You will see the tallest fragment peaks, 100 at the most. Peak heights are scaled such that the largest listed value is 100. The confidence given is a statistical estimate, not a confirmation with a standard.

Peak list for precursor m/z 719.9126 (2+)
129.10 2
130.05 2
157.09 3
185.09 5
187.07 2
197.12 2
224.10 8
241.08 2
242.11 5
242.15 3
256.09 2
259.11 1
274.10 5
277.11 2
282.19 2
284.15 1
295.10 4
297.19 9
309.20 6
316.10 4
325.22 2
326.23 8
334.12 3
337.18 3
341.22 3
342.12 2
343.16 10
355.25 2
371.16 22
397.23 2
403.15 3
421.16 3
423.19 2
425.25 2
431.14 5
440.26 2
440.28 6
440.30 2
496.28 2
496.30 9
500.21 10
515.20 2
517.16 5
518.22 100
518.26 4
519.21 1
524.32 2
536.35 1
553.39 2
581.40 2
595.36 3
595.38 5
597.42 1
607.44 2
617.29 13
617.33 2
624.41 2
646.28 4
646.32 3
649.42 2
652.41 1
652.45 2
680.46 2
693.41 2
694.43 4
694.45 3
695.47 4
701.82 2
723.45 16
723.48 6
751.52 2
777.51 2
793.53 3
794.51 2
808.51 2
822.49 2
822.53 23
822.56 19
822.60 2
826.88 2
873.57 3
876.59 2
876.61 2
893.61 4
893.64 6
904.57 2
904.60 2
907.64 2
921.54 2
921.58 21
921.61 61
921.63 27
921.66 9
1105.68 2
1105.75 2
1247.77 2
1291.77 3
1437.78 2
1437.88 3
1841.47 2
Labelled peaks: y5 at 518.22; y6 +V at 617.29; b6 at 694.43; b7 +K at 822.53; b8 +V at 921.58; b12 at 1291.77; y1-H2O at 130.05; y5-H2O at 500.21; b8-NH3 at 904.57; a7 at 794.51; y5 isotope at 519.21
Candidate: KKPDPKKVQNGAE
Confidence: 0.40
Precursor neutral mass: 1437.811 Da

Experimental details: Sample from Homo sapiens. Experimental condition: run type: fraction series; strain: IHW09075; material: HLA-homozygous B lymphoblastoid cells; medium: RPMI with 15% fetal bovine serum and sodium pyruvate; extract: HLA-DQ-bound peptides (SPVL3 antibody affinity eluate); fraction: RP-HPLC fraction 20. Peptides analyzed as is, no protease digest. Instrument used: TripleTOF 5600.